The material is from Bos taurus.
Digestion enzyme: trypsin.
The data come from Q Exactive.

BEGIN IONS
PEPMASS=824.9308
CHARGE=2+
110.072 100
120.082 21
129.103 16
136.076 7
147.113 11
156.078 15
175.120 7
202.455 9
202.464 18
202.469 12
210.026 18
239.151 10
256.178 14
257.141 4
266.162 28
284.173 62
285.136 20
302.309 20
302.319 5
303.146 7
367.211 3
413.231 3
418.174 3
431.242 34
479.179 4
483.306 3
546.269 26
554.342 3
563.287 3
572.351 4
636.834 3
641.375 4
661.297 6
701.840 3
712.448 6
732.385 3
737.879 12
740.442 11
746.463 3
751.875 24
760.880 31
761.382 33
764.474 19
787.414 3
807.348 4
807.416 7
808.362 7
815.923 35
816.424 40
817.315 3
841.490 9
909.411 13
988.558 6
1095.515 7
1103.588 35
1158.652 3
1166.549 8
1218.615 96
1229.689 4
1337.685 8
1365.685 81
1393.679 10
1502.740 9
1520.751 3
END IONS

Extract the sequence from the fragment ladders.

Precursor (2+) at m/z 824.9308: neutral mass 1647.847 Da.

y ions, from the C-terminus, starting at water plus a proton (19.018):
y1 147.113: +128.095 = K
y2 284.173: +137.060 = H
y3 431.242: +147.069 = F
y4 546.269: +115.027 = D
y5 661.297: +115.028 = D
y6 808.362: +147.065 = F
y7 909.411: +101.049 = T
y9 1095.515: +186.104 = a gap that fits S + V (order open)
y10 1166.549: +71.034 = A
y(n) 1393.679: +227.130 = a gap that fits A + R, or L/I + N, or Q + V (order open)
From: last y ion; to: whole peptide (MH+); difference: 255.18 = a gap that fits R + V (order open)

b ladder, read from the N-terminal end, beginning with a proton (1.007):
b2 256.178: +255.171 = a gap that fits R + V (order open)
b(n) 483.306: +227.128 = a gap that fits A + R, or L/I + N, or Q + V (order open)
b(n) 554.342: +71.036 = A
b(n) 641.375: +87.033 = S
b(n) 740.442: +99.067 = V
b(n) 841.490: +101.048 = T
b(n) 988.558: +147.068 = F
b(n) 1103.588: +115.030 = D
b(n) 1218.615: +115.027 = D
b(n) 1365.685: +147.070 = F
b(n) 1502.740: +137.055 = H
MH+ less water exceeds the last b ion by 128.10, corresponding to K

Result: <gap 255.171><gap 227.128>ASVTFDDFHK, incomplete where a mass is shown.

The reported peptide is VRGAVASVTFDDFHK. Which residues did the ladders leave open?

255.171 = VR (calculated 255.170)
227.128 = GAV (calculated 227.127)
Calculated mass 1647.837 Da; observed 1647.847 Da.

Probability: 99%
Matched peaks: Imm-H 110.072; b12 1218.615; b13 1365.685; y2 284.173; parent-H2O++ isotope 816.424; parent-H2O++ 815.923; b11 1103.588; y3 431.242; y2-H2O 266.162; y4 546.269; b14++ 751.875; Imm-F 120.082; int FH 285.136; y1-H2O 129.103; b2 256.178; y7 909.411; b8 740.442; y1 147.113; b2-NH3 239.151; y13 1393.679; b14 1502.740; b9 841.490; y10 1166.549; a13 1337.685; y6 808.362; y9 1095.515; a8 712.448; b10 988.558; y5 661.297; int TFDD 479.179; int FH-CO 257.141; b7 641.375; b5 483.306; y3-H2O 413.231; b6 554.342; b4-NH3 367.211